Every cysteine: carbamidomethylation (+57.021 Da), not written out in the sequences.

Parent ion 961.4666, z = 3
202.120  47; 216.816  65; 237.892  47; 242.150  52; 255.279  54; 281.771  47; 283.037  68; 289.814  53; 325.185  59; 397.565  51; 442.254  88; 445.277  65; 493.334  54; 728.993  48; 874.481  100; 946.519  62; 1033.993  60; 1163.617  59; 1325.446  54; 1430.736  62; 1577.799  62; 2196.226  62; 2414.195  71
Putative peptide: AGLTMNDIDVFEFHEAFAGQIMANLK
Posterior probability: 0.60
Peak labels:
242.15	b3
325.19	b4-H2O
445.28	y4
874.48	y8
1033.99	y18(2+)
1163.62	y11

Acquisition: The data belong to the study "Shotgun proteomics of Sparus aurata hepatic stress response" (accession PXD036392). The sample was prepared from Sparus aurata. Proteolysis was carried out with trypsin. The spectra were recorded on Q Exactive.